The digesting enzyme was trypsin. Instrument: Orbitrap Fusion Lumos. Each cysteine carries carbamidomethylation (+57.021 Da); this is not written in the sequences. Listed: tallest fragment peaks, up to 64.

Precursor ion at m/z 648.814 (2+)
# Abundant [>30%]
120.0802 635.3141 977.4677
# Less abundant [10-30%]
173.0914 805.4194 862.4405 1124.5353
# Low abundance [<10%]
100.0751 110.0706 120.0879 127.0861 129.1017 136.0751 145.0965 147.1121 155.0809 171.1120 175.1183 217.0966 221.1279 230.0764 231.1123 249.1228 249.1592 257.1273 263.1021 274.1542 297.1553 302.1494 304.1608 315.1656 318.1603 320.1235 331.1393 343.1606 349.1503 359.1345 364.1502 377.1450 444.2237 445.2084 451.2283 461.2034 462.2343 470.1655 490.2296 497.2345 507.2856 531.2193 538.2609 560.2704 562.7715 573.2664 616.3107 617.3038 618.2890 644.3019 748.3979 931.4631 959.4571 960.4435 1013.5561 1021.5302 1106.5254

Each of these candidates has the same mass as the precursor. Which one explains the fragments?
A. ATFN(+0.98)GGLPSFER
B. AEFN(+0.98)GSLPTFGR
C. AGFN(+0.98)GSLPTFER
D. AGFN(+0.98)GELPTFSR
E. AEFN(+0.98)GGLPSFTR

Candidate A. The b and y ions that match come to 12 for A, 1 for B, 3 for C, 1 for D and 1 for E.

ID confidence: high
Identified fragments: y1 +R at 175.1183, y2 +E at 304.1608, y3 +F at 451.2283, y4 +S at 538.2609, y5 +P at 635.3141, y6 +L at 748.3979, y7 +G at 805.4194, y8 +G at 862.4405, y9 +N(+0.98) at 977.4677, y10 +F at 1124.5353, y10++ at 562.7715, b2 +AT at 173.0914, y5-H2O at 617.3038, y5-NH3 at 618.2890, y9-H2O at 959.4571, y9-NH3 at 960.4435, y10-H2O at 1106.5254, b2-H2O at 155.0809, b3-H2O at 302.1494, b6-H2O at 531.2193, b7-H2O at 644.3019, a2 at 145.0965, internal-GL at 171.1120, internal-TF-CO at 221.1279, internal-N(+0.98)GG at 230.0764, internal-TF-H2O at 231.1123, internal-TF at 249.1228, internal-FN(+0.98) at 263.1021, internal-FN(+0.98)G at 320.1235, internal-N(+0.98)GGL at 343.1606, internal-TFN(+0.98) at 364.1502, internal-FN(+0.98)GG at 377.1450, internal-PSFE at 461.2034, F immonium at 120.0802